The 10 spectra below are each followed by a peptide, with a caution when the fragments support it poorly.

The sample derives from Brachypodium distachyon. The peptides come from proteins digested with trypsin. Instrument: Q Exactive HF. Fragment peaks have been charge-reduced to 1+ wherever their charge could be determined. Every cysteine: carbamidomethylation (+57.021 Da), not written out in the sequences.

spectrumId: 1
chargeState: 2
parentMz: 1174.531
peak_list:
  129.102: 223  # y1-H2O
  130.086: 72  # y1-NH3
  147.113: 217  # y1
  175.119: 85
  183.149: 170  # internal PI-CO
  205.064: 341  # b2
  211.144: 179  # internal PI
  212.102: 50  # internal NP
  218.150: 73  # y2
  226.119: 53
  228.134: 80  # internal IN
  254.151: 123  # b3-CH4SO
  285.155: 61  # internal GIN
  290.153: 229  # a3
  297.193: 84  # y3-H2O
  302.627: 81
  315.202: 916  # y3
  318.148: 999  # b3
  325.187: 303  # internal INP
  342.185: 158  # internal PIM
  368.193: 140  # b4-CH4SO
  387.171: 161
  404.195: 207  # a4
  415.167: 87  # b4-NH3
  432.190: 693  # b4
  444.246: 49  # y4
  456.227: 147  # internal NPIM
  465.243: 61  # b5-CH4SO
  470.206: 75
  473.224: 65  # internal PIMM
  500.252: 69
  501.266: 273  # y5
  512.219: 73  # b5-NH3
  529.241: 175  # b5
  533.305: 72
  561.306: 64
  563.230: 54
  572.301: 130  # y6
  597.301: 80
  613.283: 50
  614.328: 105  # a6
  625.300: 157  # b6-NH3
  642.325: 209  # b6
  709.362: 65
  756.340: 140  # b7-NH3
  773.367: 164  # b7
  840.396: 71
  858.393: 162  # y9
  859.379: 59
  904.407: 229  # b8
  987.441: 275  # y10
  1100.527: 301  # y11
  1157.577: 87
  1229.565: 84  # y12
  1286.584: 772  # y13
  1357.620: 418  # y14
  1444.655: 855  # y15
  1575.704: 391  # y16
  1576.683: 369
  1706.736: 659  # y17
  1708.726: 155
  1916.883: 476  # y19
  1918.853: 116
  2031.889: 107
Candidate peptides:
#1 M[+15.9949]GINPIMMSAGELES[+27.9949]GNAGEPAK (confidence 0.85)

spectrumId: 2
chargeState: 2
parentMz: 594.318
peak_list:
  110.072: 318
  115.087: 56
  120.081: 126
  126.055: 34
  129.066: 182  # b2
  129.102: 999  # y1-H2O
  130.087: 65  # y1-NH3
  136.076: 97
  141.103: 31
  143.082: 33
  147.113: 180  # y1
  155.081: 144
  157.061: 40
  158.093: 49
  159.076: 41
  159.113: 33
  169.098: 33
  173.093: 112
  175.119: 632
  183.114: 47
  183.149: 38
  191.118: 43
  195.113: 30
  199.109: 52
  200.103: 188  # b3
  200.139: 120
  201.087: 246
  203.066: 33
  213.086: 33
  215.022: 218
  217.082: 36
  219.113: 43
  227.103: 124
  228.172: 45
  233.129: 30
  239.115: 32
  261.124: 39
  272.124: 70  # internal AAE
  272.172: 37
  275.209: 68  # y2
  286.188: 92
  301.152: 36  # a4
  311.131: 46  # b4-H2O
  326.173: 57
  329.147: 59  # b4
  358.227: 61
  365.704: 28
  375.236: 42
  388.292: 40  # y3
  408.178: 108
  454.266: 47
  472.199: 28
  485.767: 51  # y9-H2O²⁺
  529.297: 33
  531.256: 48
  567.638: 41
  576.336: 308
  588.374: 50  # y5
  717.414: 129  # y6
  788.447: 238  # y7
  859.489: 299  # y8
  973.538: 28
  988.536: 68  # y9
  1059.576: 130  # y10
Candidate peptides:
#1 GAAEAAEAELKK (confidence 0.99)

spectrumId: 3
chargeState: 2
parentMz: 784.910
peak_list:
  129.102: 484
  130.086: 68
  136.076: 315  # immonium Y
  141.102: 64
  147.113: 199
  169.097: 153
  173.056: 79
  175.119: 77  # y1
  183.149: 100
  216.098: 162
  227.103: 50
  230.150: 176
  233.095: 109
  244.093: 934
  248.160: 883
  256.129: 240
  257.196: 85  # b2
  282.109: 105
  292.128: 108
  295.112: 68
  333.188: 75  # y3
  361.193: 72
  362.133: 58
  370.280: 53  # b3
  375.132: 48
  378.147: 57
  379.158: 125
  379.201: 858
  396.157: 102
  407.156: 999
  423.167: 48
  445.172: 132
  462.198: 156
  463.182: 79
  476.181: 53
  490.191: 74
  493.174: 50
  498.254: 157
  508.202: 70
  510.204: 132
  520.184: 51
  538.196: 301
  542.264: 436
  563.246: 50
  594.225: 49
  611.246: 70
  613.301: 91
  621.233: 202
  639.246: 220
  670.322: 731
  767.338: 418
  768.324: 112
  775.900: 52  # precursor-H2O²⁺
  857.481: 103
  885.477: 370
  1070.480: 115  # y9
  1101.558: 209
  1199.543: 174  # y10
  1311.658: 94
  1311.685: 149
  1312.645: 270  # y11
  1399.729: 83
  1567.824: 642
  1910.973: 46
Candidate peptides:
#1 KKIEYSMQ[+0.9840]LNASR (confidence 0.25)
#2 KKIEYSMQLN[+0.9840]ASR (confidence 0.15)
Too few site-determining ions to place the modification firmly.

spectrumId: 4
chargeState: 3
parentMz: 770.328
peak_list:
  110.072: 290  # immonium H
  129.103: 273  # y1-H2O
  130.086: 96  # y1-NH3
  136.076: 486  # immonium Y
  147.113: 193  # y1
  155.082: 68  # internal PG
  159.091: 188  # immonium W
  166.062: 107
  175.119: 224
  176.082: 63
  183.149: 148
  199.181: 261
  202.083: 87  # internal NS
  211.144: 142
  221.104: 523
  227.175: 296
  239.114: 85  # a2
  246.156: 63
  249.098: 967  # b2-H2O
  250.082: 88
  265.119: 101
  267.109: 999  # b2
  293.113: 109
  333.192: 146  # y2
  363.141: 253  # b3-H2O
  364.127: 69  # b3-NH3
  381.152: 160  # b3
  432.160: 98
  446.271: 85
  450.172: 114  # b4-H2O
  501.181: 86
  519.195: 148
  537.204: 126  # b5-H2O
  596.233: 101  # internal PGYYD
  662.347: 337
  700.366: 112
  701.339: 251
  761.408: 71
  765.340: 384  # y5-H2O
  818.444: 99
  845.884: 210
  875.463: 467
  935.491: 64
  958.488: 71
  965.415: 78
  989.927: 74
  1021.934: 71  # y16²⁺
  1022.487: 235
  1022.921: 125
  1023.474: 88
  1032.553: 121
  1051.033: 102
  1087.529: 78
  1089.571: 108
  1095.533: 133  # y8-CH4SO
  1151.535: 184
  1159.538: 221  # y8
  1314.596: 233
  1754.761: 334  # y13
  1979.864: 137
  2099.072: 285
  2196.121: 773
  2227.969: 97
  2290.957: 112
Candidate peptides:
#1 EHNSSPGYYDGRYW[+15.9949]TM[+15.9949]WK (confidence 0.35)

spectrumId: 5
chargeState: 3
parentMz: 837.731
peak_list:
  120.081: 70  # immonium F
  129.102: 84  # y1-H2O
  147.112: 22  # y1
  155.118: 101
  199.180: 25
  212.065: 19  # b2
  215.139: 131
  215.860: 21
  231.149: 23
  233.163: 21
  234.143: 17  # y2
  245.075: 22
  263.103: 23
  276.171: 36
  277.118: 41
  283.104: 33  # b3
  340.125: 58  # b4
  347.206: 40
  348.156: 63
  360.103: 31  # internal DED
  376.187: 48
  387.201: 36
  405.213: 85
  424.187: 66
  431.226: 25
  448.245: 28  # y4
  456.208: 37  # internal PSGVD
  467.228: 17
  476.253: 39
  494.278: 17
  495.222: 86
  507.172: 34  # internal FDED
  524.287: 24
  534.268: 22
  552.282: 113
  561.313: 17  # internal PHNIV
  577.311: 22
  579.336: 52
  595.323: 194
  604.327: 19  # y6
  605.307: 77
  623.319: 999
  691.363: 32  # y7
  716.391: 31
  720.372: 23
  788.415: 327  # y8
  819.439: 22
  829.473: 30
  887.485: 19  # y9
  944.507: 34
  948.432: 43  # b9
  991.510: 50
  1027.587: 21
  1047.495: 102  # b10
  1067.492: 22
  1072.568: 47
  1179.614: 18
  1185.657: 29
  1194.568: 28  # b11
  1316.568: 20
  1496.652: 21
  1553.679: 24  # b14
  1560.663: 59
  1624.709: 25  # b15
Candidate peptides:
#1 N[-17.0265]NAGFPHNIVFDEDAVPSGVDVSK (confidence 0.35)
#2 NN[-17.0265]AGFPHNIVFDEDAVPSGVDVSK (confidence 0.35)
#3 NNAGFPHN[-17.0265]IVFDEDAVPSGVDVSK (confidence 0.05)
Too few site-determining ions to place the modification firmly.

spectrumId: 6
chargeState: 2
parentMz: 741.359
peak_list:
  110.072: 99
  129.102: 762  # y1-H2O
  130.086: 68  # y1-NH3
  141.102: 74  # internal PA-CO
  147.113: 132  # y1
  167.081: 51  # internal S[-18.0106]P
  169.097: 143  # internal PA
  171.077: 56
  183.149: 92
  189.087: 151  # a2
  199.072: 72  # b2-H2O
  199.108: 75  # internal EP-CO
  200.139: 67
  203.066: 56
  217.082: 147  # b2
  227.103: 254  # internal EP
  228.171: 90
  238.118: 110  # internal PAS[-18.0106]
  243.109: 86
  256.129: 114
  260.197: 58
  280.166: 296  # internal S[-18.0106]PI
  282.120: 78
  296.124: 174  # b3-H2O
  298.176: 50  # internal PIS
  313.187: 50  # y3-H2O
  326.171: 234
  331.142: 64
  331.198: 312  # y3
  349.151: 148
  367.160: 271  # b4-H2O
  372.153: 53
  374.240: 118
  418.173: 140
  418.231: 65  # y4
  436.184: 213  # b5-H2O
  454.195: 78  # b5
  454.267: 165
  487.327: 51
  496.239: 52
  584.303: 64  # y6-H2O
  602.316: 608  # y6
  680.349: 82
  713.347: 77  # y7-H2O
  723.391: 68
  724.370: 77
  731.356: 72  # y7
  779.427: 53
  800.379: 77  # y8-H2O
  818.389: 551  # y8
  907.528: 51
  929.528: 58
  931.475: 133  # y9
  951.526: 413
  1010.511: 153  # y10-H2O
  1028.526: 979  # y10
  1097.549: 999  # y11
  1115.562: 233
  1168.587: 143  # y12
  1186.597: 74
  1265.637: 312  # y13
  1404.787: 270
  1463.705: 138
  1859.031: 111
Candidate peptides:
#1 SEPAS[-18.0106]PISEPSSPSK (confidence 0.15)
#2 S[-18.0106]EPASPISEPSSPSK (confidence 0.10)
Too few site-determining ions to place the modification firmly.

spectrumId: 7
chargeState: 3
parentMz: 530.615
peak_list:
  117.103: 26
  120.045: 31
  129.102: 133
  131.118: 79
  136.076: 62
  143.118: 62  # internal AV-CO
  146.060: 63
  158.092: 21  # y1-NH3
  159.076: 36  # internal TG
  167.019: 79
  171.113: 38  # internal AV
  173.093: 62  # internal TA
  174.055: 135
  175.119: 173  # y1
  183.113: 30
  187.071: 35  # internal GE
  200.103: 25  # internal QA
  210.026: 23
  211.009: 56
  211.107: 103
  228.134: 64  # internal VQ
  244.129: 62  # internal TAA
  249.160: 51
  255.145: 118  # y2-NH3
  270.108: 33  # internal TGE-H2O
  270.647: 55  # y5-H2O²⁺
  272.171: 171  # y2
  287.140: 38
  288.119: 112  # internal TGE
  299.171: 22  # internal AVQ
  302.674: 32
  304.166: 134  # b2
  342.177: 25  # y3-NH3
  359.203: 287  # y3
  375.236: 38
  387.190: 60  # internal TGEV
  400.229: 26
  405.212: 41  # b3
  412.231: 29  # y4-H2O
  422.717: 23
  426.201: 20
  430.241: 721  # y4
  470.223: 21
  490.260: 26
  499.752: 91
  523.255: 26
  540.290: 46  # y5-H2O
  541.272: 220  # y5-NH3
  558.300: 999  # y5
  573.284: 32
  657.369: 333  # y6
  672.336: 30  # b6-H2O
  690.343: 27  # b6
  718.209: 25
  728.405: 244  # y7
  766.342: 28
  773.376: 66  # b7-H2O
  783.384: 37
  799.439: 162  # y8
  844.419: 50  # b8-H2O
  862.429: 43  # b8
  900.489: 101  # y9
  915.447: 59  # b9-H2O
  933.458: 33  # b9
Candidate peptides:
#1 LW[+3.9949]TGEVTAAVQASPR (confidence 0.90)

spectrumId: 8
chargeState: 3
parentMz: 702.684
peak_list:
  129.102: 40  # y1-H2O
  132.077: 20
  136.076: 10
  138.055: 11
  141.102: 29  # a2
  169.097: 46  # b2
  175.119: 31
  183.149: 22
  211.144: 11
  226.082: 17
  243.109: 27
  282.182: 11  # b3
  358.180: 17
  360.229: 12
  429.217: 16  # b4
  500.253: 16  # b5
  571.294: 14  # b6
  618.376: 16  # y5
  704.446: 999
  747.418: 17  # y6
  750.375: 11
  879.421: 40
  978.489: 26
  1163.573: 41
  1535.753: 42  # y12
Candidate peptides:
#1 APLM[+15.9949]AAPDW[+3.9949]EEKEMALRK (confidence 0.35)

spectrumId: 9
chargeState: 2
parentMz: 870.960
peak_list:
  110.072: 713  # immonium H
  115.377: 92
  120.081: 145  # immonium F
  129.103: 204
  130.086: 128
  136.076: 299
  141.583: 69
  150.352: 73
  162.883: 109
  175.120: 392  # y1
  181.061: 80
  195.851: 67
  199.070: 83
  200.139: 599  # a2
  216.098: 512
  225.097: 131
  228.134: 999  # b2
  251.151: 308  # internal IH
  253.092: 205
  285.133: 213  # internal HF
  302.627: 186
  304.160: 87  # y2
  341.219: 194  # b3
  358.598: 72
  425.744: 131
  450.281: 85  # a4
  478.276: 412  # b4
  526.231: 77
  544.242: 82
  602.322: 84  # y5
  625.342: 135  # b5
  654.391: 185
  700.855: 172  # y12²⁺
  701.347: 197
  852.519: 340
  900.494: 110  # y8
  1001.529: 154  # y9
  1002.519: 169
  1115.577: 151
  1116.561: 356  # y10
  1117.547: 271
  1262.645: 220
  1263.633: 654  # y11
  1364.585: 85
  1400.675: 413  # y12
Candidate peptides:
#1 NIIHFN[+0.9840]TLANQAVER (confidence 0.50)
#2 NIIHFNTLAN[+0.9840]QAVER (confidence 0.30)
Too few site-determining ions to place the modification firmly.

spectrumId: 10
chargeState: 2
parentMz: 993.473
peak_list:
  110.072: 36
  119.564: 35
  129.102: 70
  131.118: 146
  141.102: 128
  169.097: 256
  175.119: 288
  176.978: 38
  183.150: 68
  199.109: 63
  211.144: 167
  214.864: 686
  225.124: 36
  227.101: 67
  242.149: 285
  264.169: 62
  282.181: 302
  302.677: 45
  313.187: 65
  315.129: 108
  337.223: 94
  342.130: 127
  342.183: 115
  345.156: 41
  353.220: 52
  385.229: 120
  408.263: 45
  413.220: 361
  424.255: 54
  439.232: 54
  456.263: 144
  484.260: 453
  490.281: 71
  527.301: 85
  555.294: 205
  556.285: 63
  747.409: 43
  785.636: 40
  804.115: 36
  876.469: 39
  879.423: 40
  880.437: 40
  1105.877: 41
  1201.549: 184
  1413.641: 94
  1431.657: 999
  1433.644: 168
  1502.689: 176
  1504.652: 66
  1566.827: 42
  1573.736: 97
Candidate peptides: unassigned